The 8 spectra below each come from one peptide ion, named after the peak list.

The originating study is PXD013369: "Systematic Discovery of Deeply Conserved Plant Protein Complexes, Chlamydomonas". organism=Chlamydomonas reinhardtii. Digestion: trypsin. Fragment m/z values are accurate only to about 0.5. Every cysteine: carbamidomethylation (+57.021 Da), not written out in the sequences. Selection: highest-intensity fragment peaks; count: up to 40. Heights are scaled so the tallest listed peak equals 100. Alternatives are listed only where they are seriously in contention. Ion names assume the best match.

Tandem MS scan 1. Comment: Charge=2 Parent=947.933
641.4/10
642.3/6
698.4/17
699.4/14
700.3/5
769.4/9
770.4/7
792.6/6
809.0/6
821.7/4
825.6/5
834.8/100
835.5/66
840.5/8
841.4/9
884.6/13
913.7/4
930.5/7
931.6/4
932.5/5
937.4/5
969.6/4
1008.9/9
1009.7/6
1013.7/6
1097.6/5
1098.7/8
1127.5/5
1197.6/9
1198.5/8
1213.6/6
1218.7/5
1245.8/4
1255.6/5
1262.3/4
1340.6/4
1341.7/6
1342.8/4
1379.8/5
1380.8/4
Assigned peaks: y19^2 = 834.8; y8 = 698.4; y7 = 641.4; b14 = 1197.6; y9 = 769.4; b14 13C = 1198.5; y10 = 840.5; y13 = 1097.6; y16 = 1340.6
Suggested sequence: GAVPDDGADEGAAAGPGPGSAR (confidence 90%)
Calculated mass: 1893.8453 Da
Matched intensity: 41%
Backbone bonds with an ion: 7 of 21
Protein's organism: Chlamydomonas reinhardtii

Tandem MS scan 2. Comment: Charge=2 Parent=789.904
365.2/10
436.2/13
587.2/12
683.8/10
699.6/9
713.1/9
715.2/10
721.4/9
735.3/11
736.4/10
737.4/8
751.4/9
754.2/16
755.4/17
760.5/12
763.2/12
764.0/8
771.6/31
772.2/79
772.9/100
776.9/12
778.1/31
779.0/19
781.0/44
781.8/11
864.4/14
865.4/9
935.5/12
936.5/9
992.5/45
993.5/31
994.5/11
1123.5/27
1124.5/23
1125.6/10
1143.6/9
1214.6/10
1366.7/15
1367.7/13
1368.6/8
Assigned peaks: y9 = 992.5; precursor-H2O^2 = 781.0; y9 13C = 993.5; y10 = 1123.5; y10 13C = 1124.5; y13 = 1366.7; y7 = 864.4; y4 = 436.2; y13 13C = 1367.7; y8 = 935.5; b6 = 587.2; y6 = 735.3; y13^2 = 683.8; b8 = 715.2; y3 = 365.2; b12 = 1214.6; b11 = 1143.6; y8 13C = 936.5; y7 13C = 865.4
Suggested sequence: VIDGAMGAEWLAAFK (confidence 99%)
Calculated mass: 1577.7912 Da
Matched intensity: 43%
Backbone bonds with an ion: 8 of 14
Protein's organism: Chlamydomonas reinhardtii

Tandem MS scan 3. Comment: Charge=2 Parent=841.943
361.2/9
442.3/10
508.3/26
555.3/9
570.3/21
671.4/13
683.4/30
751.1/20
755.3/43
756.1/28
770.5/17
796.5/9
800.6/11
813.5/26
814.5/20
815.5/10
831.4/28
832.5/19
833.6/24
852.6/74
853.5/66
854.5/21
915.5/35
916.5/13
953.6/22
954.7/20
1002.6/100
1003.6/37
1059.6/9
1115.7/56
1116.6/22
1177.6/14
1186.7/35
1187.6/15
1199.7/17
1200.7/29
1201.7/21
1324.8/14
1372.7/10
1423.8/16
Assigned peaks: y9 = 852.6; y8 or y15^2 = 755.3; b8 = 831.4; b8-H2O = 813.5; y10 = 953.6; b8 13C = 832.5; y12 = 1199.7; b12-H2O = 1177.6
Suggested sequence: SSPLVDMTPPGLAQAAK (confidence 90%)
Calculated mass: 1681.8709 Da
Matched intensity: 24%
Backbone bonds with an ion: 3 of 16
Protein's organism: Chlamydomonas reinhardtii

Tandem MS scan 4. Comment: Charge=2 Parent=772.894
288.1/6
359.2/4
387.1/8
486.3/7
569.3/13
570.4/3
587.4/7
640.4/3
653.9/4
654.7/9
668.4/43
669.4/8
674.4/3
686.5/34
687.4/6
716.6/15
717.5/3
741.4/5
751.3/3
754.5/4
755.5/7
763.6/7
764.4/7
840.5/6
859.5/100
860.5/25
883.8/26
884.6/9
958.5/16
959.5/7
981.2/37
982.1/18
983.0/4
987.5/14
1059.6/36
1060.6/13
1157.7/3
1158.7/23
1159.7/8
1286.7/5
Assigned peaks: y7 = 859.5; b7-H2O = 668.4; y9 = 1059.6; b7 = 686.5; y7 13C = 860.5; y10 = 1158.7; y8 = 958.5; y9 13C = 1060.6; b6-H2O = 569.3; b7-H2O 13C = 669.4; b4 = 387.1; y10 13C = 1159.7; a8 = 755.5; b6 = 587.4; y8 13C = 959.5; b7 13C = 687.4; b3 = 288.1; a4 = 359.2
Suggested sequence: TDAVVTVPEELESR (confidence 90%)
Calculated mass: 1543.7730 Da
Matched intensity: 65%
Backbone bonds with an ion: 5 of 13

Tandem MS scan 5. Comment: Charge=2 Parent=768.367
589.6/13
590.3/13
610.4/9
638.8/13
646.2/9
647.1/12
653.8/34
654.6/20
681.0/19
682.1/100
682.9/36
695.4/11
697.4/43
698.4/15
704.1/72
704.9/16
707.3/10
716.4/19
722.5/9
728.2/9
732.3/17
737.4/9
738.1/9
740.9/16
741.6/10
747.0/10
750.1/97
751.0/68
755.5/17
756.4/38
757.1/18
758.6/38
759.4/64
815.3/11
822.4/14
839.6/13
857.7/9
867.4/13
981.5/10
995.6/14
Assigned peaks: precursor-H2O^2 = 759.4
Suggested sequence: GITYDEVVDAYYK (confidence 90%)
Calculated mass: 1534.7191 Da
Matched intensity: 7%
Backbone bonds with an ion: 0 of 12
Protein's organism: Chlamydomonas reinhardtii

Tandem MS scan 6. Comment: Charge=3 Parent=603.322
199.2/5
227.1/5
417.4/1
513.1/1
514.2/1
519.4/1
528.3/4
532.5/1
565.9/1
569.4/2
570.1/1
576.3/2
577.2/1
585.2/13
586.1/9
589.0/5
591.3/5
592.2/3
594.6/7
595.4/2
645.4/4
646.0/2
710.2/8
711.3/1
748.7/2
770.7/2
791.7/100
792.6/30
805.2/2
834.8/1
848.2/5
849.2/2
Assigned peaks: y14^2 = 791.7; y13^2 = 710.2; y11^2 = 589.0; y15^2 = 848.2; b2 = 227.1; a2 = 199.2; y14^3 = 528.3; y12^2 = 645.4
Suggested sequence: IIYELIDDVKAAMEGK (confidence 90%)
Calculated mass: 1806.9437 Da
Matched intensity: 59%
Backbone bonds with an ion: 5 of 15
Protein's organism: Chlamydomonas reinhardtii

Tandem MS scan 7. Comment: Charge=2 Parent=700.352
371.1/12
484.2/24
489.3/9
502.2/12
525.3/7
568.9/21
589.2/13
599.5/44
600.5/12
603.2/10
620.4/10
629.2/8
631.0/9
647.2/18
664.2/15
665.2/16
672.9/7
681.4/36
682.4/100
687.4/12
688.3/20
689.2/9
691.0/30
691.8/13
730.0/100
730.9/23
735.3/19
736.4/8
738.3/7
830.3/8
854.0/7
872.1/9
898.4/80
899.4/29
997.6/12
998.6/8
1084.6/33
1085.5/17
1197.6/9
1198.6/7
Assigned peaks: y7 = 898.4; y10^2 = 599.5; y9 = 1084.6; y7 13C = 899.4; b5-H2O = 484.2; y6 = 735.3; b6-H2O = 647.2; y9 13C = 1085.5; b6 = 665.2; b5 = 502.2; y8 = 997.6; y5 = 620.4; y5-NH3 = 603.2; y10 = 1197.6; y4 = 489.3; y8 13C = 998.6; y6 13C = 736.4; y10 13C = 1198.6
Suggested sequence: AMISVYDMQTLK (confidence 99%)
Calculated mass: 1398.6887 Da
Matched intensity: 43%
Backbone bonds with an ion: 7 of 11
Protein's organism: Chlamydomonas reinhardtii

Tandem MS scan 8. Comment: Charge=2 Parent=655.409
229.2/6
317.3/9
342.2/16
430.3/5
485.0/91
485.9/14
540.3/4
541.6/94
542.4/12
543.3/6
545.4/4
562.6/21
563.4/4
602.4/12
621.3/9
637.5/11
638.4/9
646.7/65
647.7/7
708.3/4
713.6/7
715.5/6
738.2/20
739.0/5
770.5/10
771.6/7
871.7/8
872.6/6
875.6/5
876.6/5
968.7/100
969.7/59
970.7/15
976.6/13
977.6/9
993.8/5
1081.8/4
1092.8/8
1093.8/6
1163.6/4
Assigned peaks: y10 = 968.7; y11^2 = 541.6; y10^2 = 485.0; precursor-H2O^2 = 646.7; y10 13C = 969.7; b3 = 342.2; y8 = 770.5; y3 = 317.3; y9 = 871.7; b11 = 1092.8; y7 = 713.6; b2 = 229.2; b11 13C = 1093.8; y4 = 430.3; b10 = 993.8; b12 = 1163.6; y11 = 1081.8; b5 = 540.3
Suggested sequence: LDLPTGGLLLVAK (confidence 99%)
Calculated mass: 1308.8017 Da
Matched intensity: 71%
Backbone bonds with an ion: 9 of 12
Protein's organism: Chlamydomonas reinhardtii